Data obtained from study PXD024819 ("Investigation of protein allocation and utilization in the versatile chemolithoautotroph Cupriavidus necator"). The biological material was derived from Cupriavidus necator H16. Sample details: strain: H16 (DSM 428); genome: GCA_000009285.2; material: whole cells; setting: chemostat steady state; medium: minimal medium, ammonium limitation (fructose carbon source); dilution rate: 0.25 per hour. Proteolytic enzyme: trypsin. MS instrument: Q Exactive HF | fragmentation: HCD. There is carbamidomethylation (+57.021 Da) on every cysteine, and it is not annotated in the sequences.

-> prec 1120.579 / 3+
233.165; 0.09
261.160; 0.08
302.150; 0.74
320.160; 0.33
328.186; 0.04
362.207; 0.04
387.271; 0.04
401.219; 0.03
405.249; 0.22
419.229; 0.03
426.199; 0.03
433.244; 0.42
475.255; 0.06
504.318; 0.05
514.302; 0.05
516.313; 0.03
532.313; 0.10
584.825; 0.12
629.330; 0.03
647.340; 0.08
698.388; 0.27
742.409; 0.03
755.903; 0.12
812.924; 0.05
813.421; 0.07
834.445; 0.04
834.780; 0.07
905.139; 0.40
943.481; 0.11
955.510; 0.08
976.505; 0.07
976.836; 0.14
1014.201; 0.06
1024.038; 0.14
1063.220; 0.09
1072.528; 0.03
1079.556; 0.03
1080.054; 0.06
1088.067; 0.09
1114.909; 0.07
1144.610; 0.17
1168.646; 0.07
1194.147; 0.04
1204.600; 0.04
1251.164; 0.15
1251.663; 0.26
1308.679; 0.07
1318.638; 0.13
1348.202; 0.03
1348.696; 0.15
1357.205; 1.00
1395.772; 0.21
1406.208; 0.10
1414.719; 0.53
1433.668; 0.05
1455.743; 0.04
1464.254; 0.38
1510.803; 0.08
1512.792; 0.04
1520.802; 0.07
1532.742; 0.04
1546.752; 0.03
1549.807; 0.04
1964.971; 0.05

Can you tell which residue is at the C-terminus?
Arginine (R)

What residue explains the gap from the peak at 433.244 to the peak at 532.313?
Subtraction gives 99.069, which matches the residue mass of valine (V) (99.068).

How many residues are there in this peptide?
A total of 30 residues.

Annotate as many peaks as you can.
233.165 [internal-FI-CO]; 261.160 [internal-FI]; 302.150 [b3-H2O]; 320.160 [b3]; 328.186 [internal-IVD]; 362.207 [internal-TFI]; 387.271 [y3]; 405.249 [a4]; 426.199 [internal-PDNV]; 433.244 [b4]; 475.255 [internal-FIVD]; 504.318 [a5]; 514.302 [b5-H2O]; 516.313 [y4]; 532.313 [b5]; 584.825 [y10²⁺]; 629.330 [b6-H2O]; 647.340 [b6]; 698.388 [y12²⁺]; 742.409 [y6]; 755.903 [y13²⁺]; 812.924 [y14²⁺]; 813.421 [y14²⁺ M+1]; 955.510 [y17²⁺]; 1014.201 [y27³⁺]; 1024.038 [y18²⁺]; 1063.220 [y28³⁺]; 1072.528 [b10]; 1079.556 [y19-NH3²⁺]; 1080.054 [y19-NH3²⁺ M+1]; 1088.067 [y19²⁺]; 1114.909 [precursor-NH3³⁺]; 1144.610 [y20²⁺]; 1168.646 [y10]; 1194.147 [y21²⁺]; 1251.164 [y22²⁺]; 1251.663 [y22²⁺ M+1]; 1308.679 [y23²⁺]; 1348.202 [y24-H2O²⁺]; 1348.696 [y24-NH3²⁺]; 1357.205 [y24²⁺]; 1395.772 [y12]; 1406.208 [y25-NH3²⁺]; 1414.719 [y25²⁺]; 1455.743 [y26-NH3²⁺]; 1464.254 [y26²⁺]; 1510.803 [y13]; 1520.802 [y27²⁺]; 1549.807 [b14]; 1964.971 [b18]

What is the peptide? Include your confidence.
ATFIVDPDNVIQHVSVNN[+0.9840]LNVGRNPEEVLR (0.99)